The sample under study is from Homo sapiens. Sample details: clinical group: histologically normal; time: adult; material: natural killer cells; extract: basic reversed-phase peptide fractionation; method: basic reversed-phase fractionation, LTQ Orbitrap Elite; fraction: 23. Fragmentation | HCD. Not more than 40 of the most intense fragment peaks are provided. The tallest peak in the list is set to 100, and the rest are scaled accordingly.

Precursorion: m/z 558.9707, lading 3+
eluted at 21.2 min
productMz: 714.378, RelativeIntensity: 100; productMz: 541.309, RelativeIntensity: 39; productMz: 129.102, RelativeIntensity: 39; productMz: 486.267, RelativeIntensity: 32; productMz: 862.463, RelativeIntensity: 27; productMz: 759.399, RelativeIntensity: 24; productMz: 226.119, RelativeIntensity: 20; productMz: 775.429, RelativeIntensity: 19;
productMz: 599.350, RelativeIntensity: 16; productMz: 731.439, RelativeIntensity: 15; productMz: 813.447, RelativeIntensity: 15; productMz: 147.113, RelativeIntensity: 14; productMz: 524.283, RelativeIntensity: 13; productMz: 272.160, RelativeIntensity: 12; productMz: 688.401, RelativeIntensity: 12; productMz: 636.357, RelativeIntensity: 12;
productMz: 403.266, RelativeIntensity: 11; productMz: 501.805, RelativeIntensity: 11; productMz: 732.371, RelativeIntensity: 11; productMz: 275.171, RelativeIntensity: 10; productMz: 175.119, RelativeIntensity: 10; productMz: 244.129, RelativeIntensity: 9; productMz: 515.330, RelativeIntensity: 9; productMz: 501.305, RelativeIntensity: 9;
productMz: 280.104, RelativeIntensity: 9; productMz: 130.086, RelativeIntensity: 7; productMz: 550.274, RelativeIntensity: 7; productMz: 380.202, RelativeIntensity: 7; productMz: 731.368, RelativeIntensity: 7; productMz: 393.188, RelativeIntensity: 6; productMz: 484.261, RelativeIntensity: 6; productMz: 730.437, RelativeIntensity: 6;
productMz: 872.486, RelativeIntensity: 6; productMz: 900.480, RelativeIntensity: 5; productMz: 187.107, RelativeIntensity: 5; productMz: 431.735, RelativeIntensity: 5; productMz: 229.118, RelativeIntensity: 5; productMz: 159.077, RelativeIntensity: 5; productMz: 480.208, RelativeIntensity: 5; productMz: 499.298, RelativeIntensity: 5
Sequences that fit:
1) RLSEIDVSSEGVKGAK | very strong, 99%
Modified residues: none
Chemical formula: C70H123N21O26
Precursor error: -2.7 ppm
Matched intensity: 56%
Backbone bonds with an ion: 9 of 15
From protein: EF-hand domain-containing protein D2 (EFHD2, Q96C19)
Organism: Homo sapiens
Matched peaks:
714.378  b6+
129.102  y1-H2O+
486.267  b4+
862.463  y9+
775.429  y8+
599.350  b5+
813.447  b7+
147.113  y1+
688.401  y7+
403.266  y4+
275.171  y3+
130.086  y1-NH3+
872.486  a8+
900.480  b8+
187.107  internal-VS
431.735  y9++
229.118  internal-ID